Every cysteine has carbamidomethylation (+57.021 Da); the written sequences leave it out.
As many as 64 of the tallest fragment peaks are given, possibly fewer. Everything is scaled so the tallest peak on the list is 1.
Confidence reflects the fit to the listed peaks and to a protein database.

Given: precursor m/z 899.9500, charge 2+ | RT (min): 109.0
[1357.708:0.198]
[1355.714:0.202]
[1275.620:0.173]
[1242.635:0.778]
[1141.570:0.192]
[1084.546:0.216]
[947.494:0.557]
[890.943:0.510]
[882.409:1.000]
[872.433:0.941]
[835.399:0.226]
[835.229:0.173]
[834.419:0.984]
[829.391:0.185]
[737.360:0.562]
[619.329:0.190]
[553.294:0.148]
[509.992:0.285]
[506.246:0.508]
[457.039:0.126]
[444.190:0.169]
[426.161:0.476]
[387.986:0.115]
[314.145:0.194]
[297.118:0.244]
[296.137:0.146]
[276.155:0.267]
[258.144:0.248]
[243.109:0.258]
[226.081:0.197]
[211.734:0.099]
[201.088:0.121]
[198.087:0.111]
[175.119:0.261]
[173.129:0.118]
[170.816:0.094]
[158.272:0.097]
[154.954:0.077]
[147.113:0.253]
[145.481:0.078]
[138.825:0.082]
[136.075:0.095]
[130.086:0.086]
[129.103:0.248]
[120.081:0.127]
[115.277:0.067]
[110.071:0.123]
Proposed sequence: QNAELTGHISQLTEEK as its M+1 isotope [fairly confident, 90%]
Theoretical neutral mass: 1796.8905 Da
Explained intensity: 55%
Backbone bonds with an ion: 11 of 15
Annotated peaks:
834.42: y7
1242.64: y11
947.49: y8
890.94: parent-NH3 2+
506.25: y4
426.16: b4-NH3
276.16: y2
243.11: b2
147.11: y1
129.10: y1-H2O
258.14: y2-H2O
297.12: b3-NH3
1355.71: y12
226.08: b2-NH3
314.15: b3
1141.57: y10
619.33: y5
1275.62: b12-NH3
296.14: b3-H2O
110.07: immonium H
201.09: int. AE
130.09: y1-NH3

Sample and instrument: Origin (species): Homo sapiens. Experimental condition: strain: HEK293T; material: cells; method: Q Exactive, data-dependent MS/MS. Protein digestion was performed with trypsin. Fragmentation: HCD.